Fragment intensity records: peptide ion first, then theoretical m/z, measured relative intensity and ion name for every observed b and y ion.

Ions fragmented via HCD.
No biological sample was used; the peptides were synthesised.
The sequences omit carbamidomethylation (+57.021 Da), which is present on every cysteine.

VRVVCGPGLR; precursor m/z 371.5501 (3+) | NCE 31
175.119 : 85 "y1"
221.642 : 21 "y4^2+"
227.660 : 1 "b4^2+"
256.177 : 19 "b2"
288.203 : 48 "y2"
307.676 : 1 "b5^2+"
330.168 : 9 "y6^2+"
345.224 : 79 "y3"
355.245 : 17 "b3"
413.224 : 7 "b8^2+"
442.277 : 91 "y4"
454.314 : 77 "b4"
499.299 : 100 "y5"
507.287 : 10 "y9^2+"
614.344 : 8 "b5"
659.329 : 21 "y6"
671.366 : 25 "b6"
825.440 : 2 "b8"

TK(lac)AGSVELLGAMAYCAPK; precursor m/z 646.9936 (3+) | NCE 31
147.113 : 35 "y1"
187.108 : 11 "b3^2+"
244.166 : 100 "y2"
302.171 : 46 "b2"
308.669 : 1 "b6^2+"
315.203 : 45 "y3"
373.208 : 44 "b3"
420.691 : 16 "y7^2+"
429.732 : 39 "b8^2+"
430.230 : 22 "b4"
475.233 : 2 "y4"
484.720 : 7 "y9^2+"
486.274 : 22 "b9^2+"
514.785 : 41 "b10^2+"
517.262 : 43 "b5"
550.303 : 14 "b11^2+"
615.824 : 20 "b12^2+"
616.330 : 22 "b6"
711.860 : 17 "y13^2+"
732.874 : 3 "b14^2+"
745.373 : 67 "b7"
783.886 : 6 "y15^2+"
858.457 : 43 "b8"
968.433 : 12 "y9"
971.541 : 2 "b9"
1099.599 : 1 "b11"
1301.677 : 2 "b13"
1323.644 : 1 "y12"

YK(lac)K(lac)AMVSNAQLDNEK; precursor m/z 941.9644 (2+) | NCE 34
147.113 : 36 "y1"
276.155 : 22 "y2"
364.187 : 100 "b2"
390.198 : 93 "y3"
466.228 : 7 "y8^2+"
505.225 : 42 "y4"
564.303 : 89 "b3"
618.309 : 49 "y5"
635.340 : 33 "b4"
746.368 : 18 "y6"
817.405 : 29 "y7"
865.449 : 6 "b6"
1018.480 : 79 "y9"
1117.548 : 41 "y10"
1248.589 : 38 "y11"
1319.626 : 54 "y12"
1519.742 : 38 "y13"

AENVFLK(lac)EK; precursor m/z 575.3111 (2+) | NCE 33
147.113 : 11 "y1"
201.087 : 44 "b2"
276.155 : 10 "y2"
315.130 : 40 "b3"
368.716 : 1 "y5^2+"
414.198 : 6 "b4"
418.250 : 1 "y6^2+"
476.271 : 46 "y3"
561.267 : 1 "b5"
589.356 : 43 "y4"
736.424 : 100 "y5"
835.492 : 23 "y6"
949.535 : 41 "y7"
1078.578 : 2 "y8"

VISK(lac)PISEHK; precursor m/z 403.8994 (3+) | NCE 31
147.113 : 12 "y1"
207.111 : 1 "y3^2+"
213.160 : 14 "b2"
250.627 : 1 "y4^2+"
250.658 : 1 "b4^2+"
284.172 : 18 "y2"
299.184 : 2 "b5^2+"
300.192 : 1 "b3"
307.169 : 1 "y5^2+"
355.695 : 9 "y6^2+"
399.242 : 1 "b7^2+"
413.214 : 3 "y3"
455.753 : 7 "y7^2+"
499.269 : 16 "y8^2+"
500.246 : 25 "y4"
500.308 : 2 "b4"
532.293 : 1 "b9^2+"
555.811 : 4 "y9^2+"
597.361 : 1 "b5"
613.330 : 5 "y5"
710.383 : 100 "y6"
910.499 : 2 "y7"
997.531 : 4 "y8"

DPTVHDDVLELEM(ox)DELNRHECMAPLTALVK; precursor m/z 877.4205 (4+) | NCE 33
147.113 : 54 "y1"
213.087 : 46 "b2"
246.181 : 56 "y2"
314.135 : 32 "b3"
413.203 : 13 "b4"
531.350 : 27 "y5"
550.262 : 14 "b5"
561.259 : 33 "b10^2+"
616.823 : 35 "y11^2+"
665.289 : 17 "b6"
741.487 : 57 "y7"
780.316 : 22 "b7"
812.524 : 14 "y8"
876.966 : 20 "y15^2+"
879.384 : 89 "b8"
992.468 : 56 "b9"
1121.511 : 100 "b10"
1138.018 : 26 "b19^2+"
1752.925 : 27 "y15"

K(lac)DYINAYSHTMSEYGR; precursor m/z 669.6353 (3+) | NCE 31
175.119 : 47 "y1"
232.140 : 20 "y2"
306.143 : 2 "y5^2+"
316.150 : 100 "b2"
395.204 : 35 "y3"
470.724 : 8 "b7^2+"
479.214 : 57 "b3"
514.240 : 10 "b8^2+"
524.246 : 6 "y4"
534.232 : 23 "y9^2+"
592.298 : 10 "b4"
611.278 : 25 "y5"
615.764 : 22 "y10^2+"
633.293 : 2 "b10^2+"
651.283 : 10 "y11^2+"
706.341 : 3 "b5"
708.304 : 31 "y12^2+"
742.319 : 27 "y6"
742.330 : 27 "b12^2+"
764.846 : 17 "y13^2+"
777.378 : 9 "b6"
843.367 : 39 "y7"
846.378 : 39 "y14^2+"
903.891 : 13 "y15^2+"
940.441 : 4 "b7"
980.425 : 12 "y8"
1027.473 : 1 "b8"
1067.458 : 42 "y9"
1230.521 : 10 "y10"
1301.558 : 7 "y11"
1415.601 : 4 "y12"
1528.685 : 4 "y13"

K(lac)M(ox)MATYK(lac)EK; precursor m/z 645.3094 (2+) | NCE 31
147.113 : 34 "y1"
276.155 : 23 "y2"
348.159 : 55 "b2"
476.271 : 27 "y3"
479.199 : 16 "b3"
550.236 : 16 "b4"
572.257 : 9 "b8^2+"
639.335 : 24 "y4"
740.383 : 21 "y5"
811.420 : 43 "y6"
814.347 : 4 "b6"
942.460 : 100 "y7"
1014.463 : 1 "b7"
1089.495 : 7 "y8"

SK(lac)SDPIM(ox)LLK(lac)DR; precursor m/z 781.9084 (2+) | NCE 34
175.119 : 59 "y1"
288.155 : 97 "b2"
290.146 : 20 "y2"
375.187 : 33 "b3"
490.214 : 13 "b4"
490.262 : 38 "y3"
537.305 : 26 "y8^2+"
603.346 : 40 "y4"
700.351 : 5 "b6"
716.430 : 37 "y5"
863.466 : 33 "y6"
976.550 : 7 "y7"
1073.602 : 100 "y8"
1188.629 : 22 "y9"
1275.661 : 75 "y10"

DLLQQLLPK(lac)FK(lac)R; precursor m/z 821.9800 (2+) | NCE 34
175.119 : 17 "y1"
229.118 : 27 "b2"
342.202 : 13 "b3"
375.235 : 4 "y2"
470.261 : 7 "b4"
522.303 : 5 "y3"
598.320 : 7 "b5"
711.404 : 5 "b6"
722.420 : 2 "y4"
819.472 : 100 "y5"
932.556 : 42 "y6"
1045.641 : 31 "y7"
1173.699 : 30 "y8"
1268.725 : 2 "b10"
1301.758 : 13 "y9"